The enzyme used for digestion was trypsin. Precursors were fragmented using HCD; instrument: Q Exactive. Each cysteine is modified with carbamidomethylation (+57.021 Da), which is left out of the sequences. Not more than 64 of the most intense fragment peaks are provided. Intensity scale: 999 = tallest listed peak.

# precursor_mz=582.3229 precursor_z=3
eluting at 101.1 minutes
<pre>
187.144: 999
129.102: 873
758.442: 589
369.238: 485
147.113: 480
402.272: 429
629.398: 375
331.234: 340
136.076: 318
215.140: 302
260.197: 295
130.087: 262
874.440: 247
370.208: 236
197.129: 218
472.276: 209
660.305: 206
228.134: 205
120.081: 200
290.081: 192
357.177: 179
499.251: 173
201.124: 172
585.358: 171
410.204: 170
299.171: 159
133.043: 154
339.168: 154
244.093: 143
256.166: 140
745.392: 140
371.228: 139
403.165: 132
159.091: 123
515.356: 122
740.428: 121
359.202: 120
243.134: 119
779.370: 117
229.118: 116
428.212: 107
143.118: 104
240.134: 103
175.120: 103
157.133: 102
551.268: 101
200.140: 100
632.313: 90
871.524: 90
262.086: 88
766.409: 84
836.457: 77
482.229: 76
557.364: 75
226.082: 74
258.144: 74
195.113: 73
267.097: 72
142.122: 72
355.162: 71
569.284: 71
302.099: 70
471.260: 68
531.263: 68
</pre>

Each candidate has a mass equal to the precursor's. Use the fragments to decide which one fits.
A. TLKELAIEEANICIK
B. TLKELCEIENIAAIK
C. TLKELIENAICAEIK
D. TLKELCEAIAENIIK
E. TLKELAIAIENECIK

Answer: B
For the b and y ions, the match counts are 5 for A, 13 for B, 6 for C, 9 for D and 5 for E.

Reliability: high
Peaks accounted for: 129.102 (y1-18), 130.087 (y1-17), 133.043 (imm C(cam)), 147.113 (y1), 187.144 (a2), 197.129 (b2-18), 200.140 (internal NI-28), 215.140 (b2), 226.082 (internal EN-18), 228.134 (internal NI), 240.134 (internal KE-18), 243.134 (internal EL), 244.093 (internal EN), 256.166 (internal IAA), 258.144 (internal KE), 260.197 (y2), 262.086 (internal CE-28), 290.081 (internal CE), 299.171 (internal NIA), 331.234 (y3), 339.168 (internal IEN-18), 357.177 (internal IEN), 370.208 (internal NIAA), 371.228 (internal LKE), 402.272 (y4), 403.165 (internal ELC), 428.212 (internal ENIA), 472.276 (b4), 515.356 (y5), 531.263 (internal KELC), 557.364 (a5), 585.358 (b5), 629.398 (y6), 740.428 (y7-18), 745.392 (b6), 758.442 (y7), 871.524 (y8), 874.440 (b7)